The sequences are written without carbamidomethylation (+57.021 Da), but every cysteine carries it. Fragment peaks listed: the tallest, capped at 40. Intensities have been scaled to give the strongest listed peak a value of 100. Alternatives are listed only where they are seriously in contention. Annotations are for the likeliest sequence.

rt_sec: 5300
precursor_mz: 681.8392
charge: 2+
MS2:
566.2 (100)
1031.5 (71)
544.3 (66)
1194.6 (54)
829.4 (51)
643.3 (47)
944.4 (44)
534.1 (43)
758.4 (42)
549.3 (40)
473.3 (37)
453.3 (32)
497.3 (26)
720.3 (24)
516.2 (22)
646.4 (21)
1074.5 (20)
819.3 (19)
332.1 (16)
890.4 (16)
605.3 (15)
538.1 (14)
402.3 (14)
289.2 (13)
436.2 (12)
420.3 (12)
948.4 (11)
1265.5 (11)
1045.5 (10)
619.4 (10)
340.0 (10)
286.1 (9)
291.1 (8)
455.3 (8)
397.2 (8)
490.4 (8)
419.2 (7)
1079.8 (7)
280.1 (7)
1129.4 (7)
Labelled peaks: 1031.5 [y10], 544.3 [y5], 1194.6 [y11], 829.4 [y8], 643.3 [y6], 944.4 [y9], 534.1 [b5], 758.4 [y7], 473.3 [y4], 720.3 [b7], 516.2 [b5-H2O], 1074.5 [b11], 819.3 [b8], 332.1 [b3], 890.4 [b9], 605.3 [b6], 402.3 [y3], 289.2 [y2], 1265.5 [y12], 455.3 [y4-H2O], 419.2 [b4]
First choice: PAYSDADVAALNR - 0.99
Modified residues: none; Molecular formula: C58H91N17O21; Calculated monoisotopic mass: 1361.6575 Da; Intensity explained: 64%; Neutral mass: 1361.664 Da

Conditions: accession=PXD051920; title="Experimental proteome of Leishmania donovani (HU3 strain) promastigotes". The origin of the sample is Leishmania donovani. The sample: strain: HU3; material: promastigote cells; time: mid-logarithmic growth phase; medium: RPMI with 10% fetal bovine serum and hemin. The peptides come from proteins digested with trypsin. The measurements were made on LTQ Orbitrap Velos. Low-resolution MS/MS; allow 0.5 m/z on fragment masses.